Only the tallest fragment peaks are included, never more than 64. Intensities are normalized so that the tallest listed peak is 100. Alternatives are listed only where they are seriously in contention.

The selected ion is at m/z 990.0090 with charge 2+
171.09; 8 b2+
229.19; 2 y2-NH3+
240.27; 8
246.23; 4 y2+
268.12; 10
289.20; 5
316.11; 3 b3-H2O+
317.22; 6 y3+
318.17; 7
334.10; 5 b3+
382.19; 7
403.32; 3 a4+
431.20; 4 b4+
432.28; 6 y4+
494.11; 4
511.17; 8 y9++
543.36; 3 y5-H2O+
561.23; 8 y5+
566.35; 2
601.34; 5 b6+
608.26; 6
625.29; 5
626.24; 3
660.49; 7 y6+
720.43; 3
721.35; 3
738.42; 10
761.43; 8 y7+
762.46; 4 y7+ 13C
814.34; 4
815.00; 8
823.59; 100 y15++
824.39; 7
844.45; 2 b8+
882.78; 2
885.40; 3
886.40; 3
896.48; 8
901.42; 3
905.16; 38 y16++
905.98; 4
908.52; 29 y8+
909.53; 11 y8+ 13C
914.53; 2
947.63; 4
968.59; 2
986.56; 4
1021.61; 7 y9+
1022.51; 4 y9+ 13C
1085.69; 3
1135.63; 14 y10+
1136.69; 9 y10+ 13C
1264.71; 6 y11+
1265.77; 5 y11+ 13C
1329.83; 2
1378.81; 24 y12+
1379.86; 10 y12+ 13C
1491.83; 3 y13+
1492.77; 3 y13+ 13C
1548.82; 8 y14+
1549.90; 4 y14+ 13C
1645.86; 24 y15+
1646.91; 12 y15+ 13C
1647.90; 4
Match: AVYPGINENIFTVEDAVK (secure, 99%)
PTMs: none | Formula: C90H139N21O29 | Calculated monoisotopic mass: 1978.0048 Da | Error: -0.7 ppm | Share of listed intensity explained: 74% | Backbone bonds with an ion: 15 of 17 | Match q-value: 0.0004 | Protein's organism: Ruminiclostridium cellulolyticum | Residues whose order the peaks leave open: A1-V2, V17-K18

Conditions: Cell pellets lysed in SDS/DTT buffer at 60 °C, TCA/acetone precipitation, filter-aided sample preparation with Trypsin/LysC digestion; 2D-LC-MS/MS, label-free, on an Orbitrap instrument. The digest was prepared with trypsin. Setup: LTQ Orbitrap Elite, HCD. Fragment tolerance: 0.5 m/z.